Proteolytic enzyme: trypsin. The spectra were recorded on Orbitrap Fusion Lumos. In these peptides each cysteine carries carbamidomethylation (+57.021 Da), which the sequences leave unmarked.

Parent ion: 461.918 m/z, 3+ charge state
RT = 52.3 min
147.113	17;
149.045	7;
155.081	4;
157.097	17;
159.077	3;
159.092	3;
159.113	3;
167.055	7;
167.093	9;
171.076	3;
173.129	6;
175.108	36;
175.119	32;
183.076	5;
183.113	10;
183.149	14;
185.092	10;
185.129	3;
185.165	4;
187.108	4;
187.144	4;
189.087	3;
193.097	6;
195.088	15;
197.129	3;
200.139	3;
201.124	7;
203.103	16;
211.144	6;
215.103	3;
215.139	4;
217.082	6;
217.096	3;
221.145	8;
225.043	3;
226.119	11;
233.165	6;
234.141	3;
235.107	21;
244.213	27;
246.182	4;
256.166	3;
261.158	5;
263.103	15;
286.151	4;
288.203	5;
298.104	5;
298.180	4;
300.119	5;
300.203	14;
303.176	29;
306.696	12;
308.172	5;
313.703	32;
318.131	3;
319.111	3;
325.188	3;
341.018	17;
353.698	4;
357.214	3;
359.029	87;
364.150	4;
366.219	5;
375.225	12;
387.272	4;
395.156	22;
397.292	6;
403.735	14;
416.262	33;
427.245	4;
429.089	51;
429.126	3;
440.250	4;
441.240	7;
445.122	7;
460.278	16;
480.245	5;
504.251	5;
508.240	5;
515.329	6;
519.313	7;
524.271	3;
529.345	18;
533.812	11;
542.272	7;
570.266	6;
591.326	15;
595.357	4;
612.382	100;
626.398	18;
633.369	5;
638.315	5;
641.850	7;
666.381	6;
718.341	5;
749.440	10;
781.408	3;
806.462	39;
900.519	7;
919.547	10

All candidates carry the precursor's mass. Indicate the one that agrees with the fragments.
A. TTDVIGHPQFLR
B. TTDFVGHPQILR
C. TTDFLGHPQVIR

Answer: C (TTDFLGHPQVIR). The number of matched b and y ions is 7 for A, 12 for B and 17 for C.

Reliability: 0.99
Annotated peaks:
  612.38 y5
  806.46 y7
  175.11 a2
  175.12 y1
  460.28 y8++
  203.10 b2
  591.33 y10++
  403.74 y7++
  306.70 y5++
  375.23 y6++
  533.81 y9++
  749.44 y6
  919.55 y8
  185.09 b2-H2O
  641.85 y11++
  515.33 y4
  308.17 internal-LGH
  288.20 y2
  300.12 b3-H2O
  387.27 y3
  595.36 y5-NH3
  364.15 internal-TDF
  298.18 y5-NH3++
  325.19 internal-PQV
  318.13 b3